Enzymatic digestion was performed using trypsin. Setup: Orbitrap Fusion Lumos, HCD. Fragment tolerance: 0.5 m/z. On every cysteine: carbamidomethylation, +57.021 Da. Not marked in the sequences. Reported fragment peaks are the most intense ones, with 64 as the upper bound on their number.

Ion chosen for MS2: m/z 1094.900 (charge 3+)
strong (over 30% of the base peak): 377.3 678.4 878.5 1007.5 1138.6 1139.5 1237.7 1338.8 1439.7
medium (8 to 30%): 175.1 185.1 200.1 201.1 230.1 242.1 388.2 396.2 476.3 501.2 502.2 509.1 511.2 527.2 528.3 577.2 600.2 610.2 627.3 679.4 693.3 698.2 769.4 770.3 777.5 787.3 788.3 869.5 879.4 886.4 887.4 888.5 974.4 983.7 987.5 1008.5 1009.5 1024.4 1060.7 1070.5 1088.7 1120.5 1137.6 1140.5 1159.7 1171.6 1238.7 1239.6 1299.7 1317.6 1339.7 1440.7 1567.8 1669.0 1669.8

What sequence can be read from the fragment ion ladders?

The precursor's neutral mass is 3281.678 Da, given m/z 1094.900 and charge 3+.

y series, reading in from the C-terminus, initial value water plus a proton (19.018):
y1 175.1: +156.1 = R
y3 377.3: +202.2 = a gap consistent with A + M, or D + S, or T + T
y4 476.3: +99.0 = V
y5 577.2: +100.9 = T
y6 678.4: +101.2 = T
y7 777.5: +99.1 = V
y8 878.5: +101.0 = T
y9 1007.5: +129.0 = E
y10 1138.6: +131.1 = M
y11 1237.7: +99.1 = V
y12 1338.8: +101.1 = T
y13 1439.7: +100.9 = T
y14 1567.8: +128.1 = K/Q
y15 1669.0: +101.2 = T
What remains between the final y ion and the whole peptide (MH+)? 1613.7 = a gap of unknown composition

b ions, from the N-terminus, starting at a proton (1.007):
b ion 388.2: +387.2 = a gap of unknown composition
b ion 501.2: +113.0 = L/I
b ion 787.3: +286.1 = a gap of unknown composition
b ion 886.4: +99.1 = V
b ion 987.5: +101.1 = T
b ion 1088.7: +101.2 = T
b ion 1317.6: +228.9 = a gap consistent with D + N, or K/Q + T

Across the two ladders, b 1317.6 to the complement of y 1669.0: 297.1 = a gap consistent with C(+57.02) + H

That gives [gap 387.2]L[gap 286.1]VTT[gap 228.9][gap 297.1]T(K/Q)TTVMETVTTV[gap 202.2]R; these steps do not settle the rest. L = Leu or Ile.

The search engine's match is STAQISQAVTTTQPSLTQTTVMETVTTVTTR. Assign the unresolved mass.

Gap 387.2 -> STAQ (387.175)
Gap 286.1 -> SQA (286.128)
Gap 228.9 -> TQ (229.106)
Gap 297.1 -> PSL (297.169)
Gap 202.2 -> TT (202.095)
The whole peptide comes to 3281.666 Da, against 3281.678 measured.

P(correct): 0.99
Annotation:
* 175.1 = y1
* 242.1 = b3-H2O
* 377.3 = y3
* 388.2 = b4
* 476.3 = y4
* 501.2 = b5
* 577.2 = y5
* 678.4 = y6
* 679.4 = y6 13C
* 769.4 = b8-H2O
* 770.3 = b8-NH3
* 777.5 = y7
* 787.3 = b8
* 788.3 = b8 13C
* 869.5 = b9-NH3
* 878.5 = y8
* 879.4 = y8 13C
* 886.4 = b9
* 887.4 = b9 13C
* 983.7 = y18²⁺
* 987.5 = b10
* 1007.5 = y9
* 1008.5 = y9 13C
* 1070.5 = b11-H2O
* 1088.7 = b11
* 1120.5 = y10-H2O
* 1138.6 = y10
* 1139.5 = y10 13C
* 1171.6 = b12-H2O
* 1237.7 = y11
* 1238.7 = y11 13C
* 1299.7 = b13-H2O
* 1317.6 = b13
* 1338.8 = y12
* 1339.7 = y12 13C
* 1439.7 = y13
* 1440.7 = y13 13C
* 1567.8 = y14
* 1669.0 = y15
* 1669.8 = y15 13C